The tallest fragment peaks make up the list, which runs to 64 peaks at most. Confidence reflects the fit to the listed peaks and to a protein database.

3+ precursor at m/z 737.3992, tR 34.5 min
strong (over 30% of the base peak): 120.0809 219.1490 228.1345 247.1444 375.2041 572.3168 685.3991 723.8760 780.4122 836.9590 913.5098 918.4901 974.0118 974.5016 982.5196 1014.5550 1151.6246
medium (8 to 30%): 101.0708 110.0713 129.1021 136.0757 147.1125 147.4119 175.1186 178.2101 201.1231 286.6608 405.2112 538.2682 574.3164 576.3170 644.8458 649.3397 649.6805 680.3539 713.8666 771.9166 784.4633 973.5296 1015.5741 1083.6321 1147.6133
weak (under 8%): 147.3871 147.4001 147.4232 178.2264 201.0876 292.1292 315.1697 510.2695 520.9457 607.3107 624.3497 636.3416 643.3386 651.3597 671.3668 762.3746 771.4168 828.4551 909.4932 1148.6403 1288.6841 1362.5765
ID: FVQYLISAHHTEVLPTAQR, probability 0.99
Calculated mass: 2209.1644 Da
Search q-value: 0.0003
Observed mass: 2209.176 Da
Order not shown by the fragments: F1-V2, P15-Q18
Labelled peaks: {"immonium Q": 101.0708, "immonium H": 110.0713, "immonium F": 120.0809, "immonium Y": 136.0757, "y1": 175.1186, "internal IS": 201.1231, "a2": 219.1490, "internal VQ": 228.1345, "b2": 247.1444, "y5²⁺": 286.6608, "internal QY": 292.1292, "b3": 375.2041, "internal QYL": 405.2112, "a4": 510.2695, "b4": 538.2682, "y5": 572.3168, "y10²⁺": 576.3170, "y11²⁺": 644.8458, "b11²⁺": 649.3397, "b5": 651.3597, "y12-H2O²⁺": 671.3668, "y12²⁺": 680.3539, "y6": 685.3991, "b12²⁺": 713.8666, "y13²⁺": 723.8760, "y14-H2O²⁺": 771.4168, "y14-NH3²⁺": 771.9166, "y14²⁺": 780.4122, "y7": 784.4633, "y15-NH3²⁺": 828.4551, "y15²⁺": 836.9590, "y16-H2O²⁺": 909.4932, "y8": 913.5098, "y16²⁺": 918.4901, "y17-H2O²⁺": 973.5296, "y17-NH3²⁺": 974.0118, "y17-NH3²⁺ 13C": 974.5016, "y17²⁺": 982.5196, "y9": 1014.5550, "y9 13C": 1015.5741, "y10": 1151.6246, "y11": 1288.6841}

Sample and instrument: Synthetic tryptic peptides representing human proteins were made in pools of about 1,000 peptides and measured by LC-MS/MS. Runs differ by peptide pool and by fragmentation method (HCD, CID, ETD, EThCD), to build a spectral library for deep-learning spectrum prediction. Recorded for this sample: run type: standard; material: synthetic tryptic peptide pool. Data were collected with HCD fragmentation on Orbitrap Fusion ETD. Sample: chemically synthesised peptides.